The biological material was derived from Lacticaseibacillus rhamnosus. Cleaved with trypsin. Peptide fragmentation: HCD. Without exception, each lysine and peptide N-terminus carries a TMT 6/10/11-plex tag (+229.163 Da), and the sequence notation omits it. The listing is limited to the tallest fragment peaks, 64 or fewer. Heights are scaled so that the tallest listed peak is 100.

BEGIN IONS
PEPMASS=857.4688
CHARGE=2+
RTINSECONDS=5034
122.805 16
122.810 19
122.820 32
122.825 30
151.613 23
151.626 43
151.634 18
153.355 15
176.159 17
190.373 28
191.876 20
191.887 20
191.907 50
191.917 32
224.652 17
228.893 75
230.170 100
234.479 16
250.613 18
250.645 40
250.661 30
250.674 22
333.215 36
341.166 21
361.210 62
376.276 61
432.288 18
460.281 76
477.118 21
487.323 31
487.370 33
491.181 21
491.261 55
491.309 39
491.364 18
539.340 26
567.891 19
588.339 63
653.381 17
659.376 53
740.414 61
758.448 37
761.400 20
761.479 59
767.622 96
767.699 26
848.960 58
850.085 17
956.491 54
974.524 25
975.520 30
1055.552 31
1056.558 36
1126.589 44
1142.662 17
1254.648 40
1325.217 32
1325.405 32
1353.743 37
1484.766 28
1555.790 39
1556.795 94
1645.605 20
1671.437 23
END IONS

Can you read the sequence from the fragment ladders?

Since the precursor at m/z 857.4688 has charge 2+, its neutral mass is 1712.923 Da.

y series read C-terminus first; origin at water plus a proton (19.018):
y1 376.276: +357.258 = K(+229.16)
y2 539.340: +163.064 = Y
y3 653.381: +114.041 = N
y4 740.414: +87.033 = S
y6 956.491: +216.077 = possibly C + L/I, or D + T, or E + S
y7 1055.552: +99.061 = V
y8 1126.589: +71.037 = A
y9 1254.648: +128.059 = Q
Last y ion to whole peptide (MH+): 459.28 = possibly M + V, after taking off the terminal +229.16

b series, read from the N-terminus, starting from a proton (1.007):
b1 361.210: +360.203 = M with the terminal +229.16
b2 460.281: +99.071 = V
b3 588.339: +128.058 = Q
b4 659.376: +71.037 = A
b5 758.448: +99.072 = V
b7 974.524: +216.076 = possibly C + L/I, or D + T, or E + S

Combined: MVQAV{216.076}SNYK. These steps give only the mass of each gap.

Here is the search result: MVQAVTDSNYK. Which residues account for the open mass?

TD weighs 216.075, for the gap of 216.076.
Whole peptide: calculated 1712.917 Da, measured 1712.923.

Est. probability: 0.99
Peak assignments: y1 at 376.276, y2 at 539.340, y3 at 653.381, y4 at 740.414, y6 at 956.491, y7 at 1055.552, y8 at 1126.589, y9 at 1254.648, y10 at 1353.743, b1 at 361.210, b2 at 460.281, b3 at 588.339, b4 at 659.376, b5 at 758.448, b7 at 974.524, a1 at 333.215, a2 at 432.288, p-NH3²⁺ at 848.960, cleaved tag at 230.170, b7+i at 975.520, y7+i at 1056.558